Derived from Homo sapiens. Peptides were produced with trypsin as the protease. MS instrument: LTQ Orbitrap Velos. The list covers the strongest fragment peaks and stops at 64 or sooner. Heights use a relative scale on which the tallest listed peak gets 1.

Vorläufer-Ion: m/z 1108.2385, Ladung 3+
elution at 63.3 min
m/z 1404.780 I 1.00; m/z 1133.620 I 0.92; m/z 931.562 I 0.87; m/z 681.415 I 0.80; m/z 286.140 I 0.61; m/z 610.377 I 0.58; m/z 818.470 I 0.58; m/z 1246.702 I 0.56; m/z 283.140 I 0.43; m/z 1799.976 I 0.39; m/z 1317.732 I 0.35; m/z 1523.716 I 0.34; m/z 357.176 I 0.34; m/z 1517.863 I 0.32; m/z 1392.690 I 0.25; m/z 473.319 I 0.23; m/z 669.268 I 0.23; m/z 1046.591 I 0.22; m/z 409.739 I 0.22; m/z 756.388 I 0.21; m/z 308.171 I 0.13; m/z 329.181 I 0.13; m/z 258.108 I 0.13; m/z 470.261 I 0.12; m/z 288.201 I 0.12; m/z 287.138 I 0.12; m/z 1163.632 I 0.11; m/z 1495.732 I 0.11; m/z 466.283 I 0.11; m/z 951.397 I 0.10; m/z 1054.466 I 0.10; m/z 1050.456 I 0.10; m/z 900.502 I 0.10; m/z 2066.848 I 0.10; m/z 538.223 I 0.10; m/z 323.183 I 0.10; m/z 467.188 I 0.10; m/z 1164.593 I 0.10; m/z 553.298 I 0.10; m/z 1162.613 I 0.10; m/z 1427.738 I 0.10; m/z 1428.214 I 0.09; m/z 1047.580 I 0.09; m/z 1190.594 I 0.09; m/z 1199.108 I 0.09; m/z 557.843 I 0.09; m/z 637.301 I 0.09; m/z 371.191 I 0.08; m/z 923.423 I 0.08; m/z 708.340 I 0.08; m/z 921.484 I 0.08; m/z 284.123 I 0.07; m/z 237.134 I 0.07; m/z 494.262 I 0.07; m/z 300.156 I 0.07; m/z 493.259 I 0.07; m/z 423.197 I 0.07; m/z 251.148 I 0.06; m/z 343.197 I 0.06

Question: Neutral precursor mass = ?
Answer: Computed: 3321.694 Da. Method: (m/z − 1.00728) × 3.

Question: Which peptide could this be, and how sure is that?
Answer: {"VADALTNAVAHVDDMPNALSALSDLHAHK[+57.0215]LR": "90%"}

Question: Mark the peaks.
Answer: 237.13 (internal-HV) | 251.15 (internal-LH) | 258.11 (internal-ADA) | 283.14 (internal-PNA) | 286.14 (b3) | 288.20 (y2) | 300.16 (internal-DAL) | 308.17 (internal-VAH) | 323.18 (internal-HK[+57.0215]) | 329.18 (a4) | 343.20 (internal-ALSA) | 357.18 (b4) | 371.19 (internal-ADAL) | 409.74 (y6++) | 423.20 (internal-AHVD) | 466.28 (y7++) | 467.19 (internal-HVDD) | 470.26 (b5) | 473.32 (y3) | 553.30 (b6-H2O) | 610.38 (y4) | 681.42 (y5) | 756.39 (b8) | 818.47 (y6) | 900.50 (y16++) | 931.56 (y7) | 1046.59 (y8) | 1133.62 (y9) | 1162.61 (b12) | 1190.59 (y21-NH3++) | 1199.11 (y21++) | 1246.70 (y10) | 1317.73 (y11) | 1392.69 (b14) | 1404.78 (y12) | 1517.86 (y13) | 1523.72 (b15) | 1799.98 (y16)